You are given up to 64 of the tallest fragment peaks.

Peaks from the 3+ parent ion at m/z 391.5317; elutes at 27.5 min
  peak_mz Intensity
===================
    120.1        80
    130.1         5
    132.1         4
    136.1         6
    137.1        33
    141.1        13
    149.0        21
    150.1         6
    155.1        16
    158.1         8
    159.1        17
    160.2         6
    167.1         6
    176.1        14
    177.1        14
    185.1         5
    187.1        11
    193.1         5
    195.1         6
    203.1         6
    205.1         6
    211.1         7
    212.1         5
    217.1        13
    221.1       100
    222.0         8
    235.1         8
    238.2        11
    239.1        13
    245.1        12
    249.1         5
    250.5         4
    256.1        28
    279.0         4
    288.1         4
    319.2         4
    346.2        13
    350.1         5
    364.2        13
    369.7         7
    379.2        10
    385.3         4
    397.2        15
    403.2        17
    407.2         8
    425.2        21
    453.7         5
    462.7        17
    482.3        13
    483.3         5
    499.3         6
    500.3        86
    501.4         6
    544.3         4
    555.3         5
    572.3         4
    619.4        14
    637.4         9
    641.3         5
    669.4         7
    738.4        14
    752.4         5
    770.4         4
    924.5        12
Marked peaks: immonium F (120.1), y1-H2O+ (137.1), y1+ (155.1), a2+ (221.1), y2-H2O+ (238.2), y2-NH3+ (239.1), b2+ (249.1), y2+ (256.1), b3-H2O+ (288.1), y5++ (319.2), y6++ (369.7), y3-H2O+ (385.3), y3+ (403.2), a4+ (407.2), y8++ (462.7), y4-H2O+ (482.3), y4+ (500.3), y4+ isotope (501.4), y5-H2O+ (619.4), y5+ (637.4), y6+ (738.4), b7-H2O+ (752.4), b7+ (770.4), y8+ (924.5)
Candidates:
* TFGETHPFTK[+8.0142], 99%
Mods: a heavy SILAC label on K10; Chemical formula: C48[13C]6H77N11[15N]2O16; Bond coverage: 7 of 9; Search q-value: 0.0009; Taxon: Homo sapiens; Observed mass: 1171.573 Da

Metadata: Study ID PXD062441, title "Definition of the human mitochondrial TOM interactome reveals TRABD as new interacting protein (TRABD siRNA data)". Sample: Homo sapiens. Sample conditions: strain: HEK293 Flp-In T-REx; material: whole cell lysate; medium: SILAC DMEM high glucose with 10% dialyzed FBS; time: 72 h after siRNA transfection; silac mix: TRABD siRNA versus non-targeting siRNA. Enzyme: trypsin. The measurements used Orbitrap Ascend as the mass spectrometer and HCD for fragmentation. MS2 resolution: low (0.5 m/z tolerance).